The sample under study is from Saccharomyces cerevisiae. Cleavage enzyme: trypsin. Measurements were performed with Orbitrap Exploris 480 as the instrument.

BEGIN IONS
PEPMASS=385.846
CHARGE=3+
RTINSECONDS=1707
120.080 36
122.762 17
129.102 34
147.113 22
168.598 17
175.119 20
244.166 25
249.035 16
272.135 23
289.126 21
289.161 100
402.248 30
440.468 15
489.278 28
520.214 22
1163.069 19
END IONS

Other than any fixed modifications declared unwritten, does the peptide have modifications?
Yep: oxidation on M3 and oxidation on M5.

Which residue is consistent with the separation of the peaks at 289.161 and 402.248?
Here the gap is 113.087, a match for leucine or isoleucine (L/I) with its residue mass of 113.084.

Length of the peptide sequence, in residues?
The peptide is 10 residues long.

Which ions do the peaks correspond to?
175.119 is y1 +R, 289.161 is y3 +GG, 402.248 is y4 +L, 489.278 is y5 +S, 272.135 is b2 +DR, 520.214 is b4 +M[Oxidation]T

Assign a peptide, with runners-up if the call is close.
DRM[Oxidation]TM[Oxidation]SLGGR - 99%

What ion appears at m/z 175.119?
The ion y1 gives the peak at m/z 175.119; it corresponds to the last residue (R), charge 1+.

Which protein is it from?
Mitochondrial inner membrane m-AAA protease component YTA12 (YTA12, P40341), residues 663 to 672.